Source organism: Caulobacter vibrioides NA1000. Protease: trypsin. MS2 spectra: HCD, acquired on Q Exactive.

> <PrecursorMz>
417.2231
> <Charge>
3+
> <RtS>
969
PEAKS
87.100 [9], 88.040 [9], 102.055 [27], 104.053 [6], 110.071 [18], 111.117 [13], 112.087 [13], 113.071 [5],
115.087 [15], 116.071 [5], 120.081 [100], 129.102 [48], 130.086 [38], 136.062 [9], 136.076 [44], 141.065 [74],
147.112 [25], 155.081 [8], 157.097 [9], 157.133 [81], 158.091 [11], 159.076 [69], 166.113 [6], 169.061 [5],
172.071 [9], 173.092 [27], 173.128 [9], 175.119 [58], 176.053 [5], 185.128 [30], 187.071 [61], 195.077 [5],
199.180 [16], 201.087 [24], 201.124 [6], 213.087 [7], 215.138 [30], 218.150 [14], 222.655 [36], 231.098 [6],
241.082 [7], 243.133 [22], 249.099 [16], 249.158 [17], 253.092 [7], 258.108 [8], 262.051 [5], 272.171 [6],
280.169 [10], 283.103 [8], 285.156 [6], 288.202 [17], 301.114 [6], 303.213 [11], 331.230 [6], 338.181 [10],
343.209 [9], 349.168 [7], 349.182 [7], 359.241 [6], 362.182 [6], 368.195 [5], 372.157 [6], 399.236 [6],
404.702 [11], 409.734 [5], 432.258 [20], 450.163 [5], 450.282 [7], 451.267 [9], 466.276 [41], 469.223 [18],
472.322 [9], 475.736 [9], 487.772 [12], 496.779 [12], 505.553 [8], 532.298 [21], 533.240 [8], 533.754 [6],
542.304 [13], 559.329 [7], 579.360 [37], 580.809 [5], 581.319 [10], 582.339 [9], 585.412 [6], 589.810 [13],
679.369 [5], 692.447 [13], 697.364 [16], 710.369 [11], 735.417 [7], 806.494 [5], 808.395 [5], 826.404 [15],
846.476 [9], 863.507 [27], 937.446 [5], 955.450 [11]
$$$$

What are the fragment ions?
147.112: y1 +K; 303.213: y2 +R; 466.276: y3 +Y; 579.360: y4 +I; 692.447: y5 +L; 806.494: y6 +N; 863.507: y7 +G; 432.258: y7²⁺; 496.779: y8²⁺ +E; 532.298: y9²⁺ +A; 589.810: y10²⁺ +D; 187.071: b2 +AD; 258.108: b3 +A; 129.102: y1-H2O; 130.086: y1-NH3; 846.476: y7-NH3; 487.772: y8-H2O²⁺; 580.809: y10-H2O²⁺; 169.061: b2-H2O; 159.076: a2; 283.103: internal-EGN-H2O; 285.156: internal-GNL; 301.114: internal-EGN; 88.040: Imm-D; 102.055: Imm-E; 112.087: Imm-R-NH3; 136.076: Imm-Y

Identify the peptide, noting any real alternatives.
1. ADAEGNLIYRK (very strong, 99%)

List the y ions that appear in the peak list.
y1, y2, y3, y4, y5, y6, y7, y8, y9 and y10.

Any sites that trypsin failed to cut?
Missed cleavages: 1; C-terminal to R10.